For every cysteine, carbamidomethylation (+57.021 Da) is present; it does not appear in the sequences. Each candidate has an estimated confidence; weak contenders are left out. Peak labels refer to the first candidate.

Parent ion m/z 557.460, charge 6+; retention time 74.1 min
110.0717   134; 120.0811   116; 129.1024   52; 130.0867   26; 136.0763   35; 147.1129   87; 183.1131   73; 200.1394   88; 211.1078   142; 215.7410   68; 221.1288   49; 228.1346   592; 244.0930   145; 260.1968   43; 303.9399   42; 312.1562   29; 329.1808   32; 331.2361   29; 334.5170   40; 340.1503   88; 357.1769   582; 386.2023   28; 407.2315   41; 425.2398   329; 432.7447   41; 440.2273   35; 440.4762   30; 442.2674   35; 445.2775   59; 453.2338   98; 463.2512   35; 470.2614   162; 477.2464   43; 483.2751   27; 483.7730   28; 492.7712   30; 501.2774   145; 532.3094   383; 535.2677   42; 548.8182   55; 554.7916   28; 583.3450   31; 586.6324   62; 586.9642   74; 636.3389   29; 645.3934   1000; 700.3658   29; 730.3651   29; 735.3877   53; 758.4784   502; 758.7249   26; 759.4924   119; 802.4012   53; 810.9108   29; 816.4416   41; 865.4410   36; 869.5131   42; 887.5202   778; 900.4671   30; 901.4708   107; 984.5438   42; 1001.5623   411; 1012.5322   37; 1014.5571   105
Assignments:
| m/z | ion |
|---|---|
| 501.28 | y(8)^2 |
| 110.07 | immonium H |
| 120.08 | immonium F |
| 586.96 | y(14)^3 isotope |
| 586.63 | y(14)^3 |
| 735.39 | b(13)^2 |
| 802.40 | y(13)-17^2 |
| 477.25 | b(8)^2 |
| 432.74 | y(7)^2 |
| 816.44 | b(7) |
| 334.52 | y(8)^3 |
| 136.08 | immonium Y |
| 810.91 | y(13)^2 |
| 758.72 | y(19)^3 |
Ranking:
* YSRPAQLHIGFQALHQFCALHNQPPRPR | 90%
Elemental formula: C150H227N49O37S | Calculated mass: 3338.7108 Da | Explained intensity: 11% | Backbone bonds with an ion: 8 of 27 | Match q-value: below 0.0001 | From protein: Ubiquitin-like modifier-activating enzyme 1 (Uba1, Q02053) | Location: 323-350 | Precursor neutral mass: 3338.716 Da | Order not shown by the fragments: Y1-L7, G10-A13, Q16-L20, N22-R28

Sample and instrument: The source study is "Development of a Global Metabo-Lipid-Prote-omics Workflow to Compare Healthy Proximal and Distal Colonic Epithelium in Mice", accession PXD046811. Source species: Mus musculus. Sample conditions: genotype: wild type; health: healthy. The enzyme used for digestion was trypsin. Instrument: Q Exactive HF-X, HCD.